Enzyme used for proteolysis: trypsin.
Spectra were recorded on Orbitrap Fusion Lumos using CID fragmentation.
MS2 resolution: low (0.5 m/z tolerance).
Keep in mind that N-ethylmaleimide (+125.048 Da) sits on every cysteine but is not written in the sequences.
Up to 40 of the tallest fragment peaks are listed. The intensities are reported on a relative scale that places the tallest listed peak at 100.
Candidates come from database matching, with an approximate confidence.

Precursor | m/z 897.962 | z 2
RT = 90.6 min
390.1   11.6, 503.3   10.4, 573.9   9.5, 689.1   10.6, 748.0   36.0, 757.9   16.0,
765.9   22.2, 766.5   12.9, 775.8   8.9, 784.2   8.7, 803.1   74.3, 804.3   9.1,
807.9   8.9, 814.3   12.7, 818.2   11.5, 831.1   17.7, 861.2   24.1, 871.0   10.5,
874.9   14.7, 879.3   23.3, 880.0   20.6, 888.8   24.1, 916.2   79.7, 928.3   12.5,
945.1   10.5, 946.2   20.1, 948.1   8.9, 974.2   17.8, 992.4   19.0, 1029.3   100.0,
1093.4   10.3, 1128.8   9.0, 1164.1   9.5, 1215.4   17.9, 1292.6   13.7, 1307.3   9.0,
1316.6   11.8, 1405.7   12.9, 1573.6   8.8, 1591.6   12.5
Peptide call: YVTDTSVILNDALDAGK (99%)
Modified residues: none
Share of listed intensity explained: 67%
Observed mass: 1793.909 Da
Order not shown by the fragments: Y1-D4, S6-V7, D11-A12, D14-A15, G16-K17
Annotated peaks: y(4) at 390.1; y(5) at 503.3; y(7) at 689.1; y(8) at 803.1; y(9) at 916.2; y(10) at 1029.3; y(12) at 1215.4; y(13) at 1316.6; b(8) at 879.3; b(9) at 992.4; b(12) at 1292.6; b(13) at 1405.7; b(15) at 1591.6; y(15)-H2O++ at 757.9; b(7)-H2O at 748.0; b(8)-H2O at 861.2; b(9)-H2O at 974.2; b(15)-H2O at 1573.6; p-H2O++ at 888.8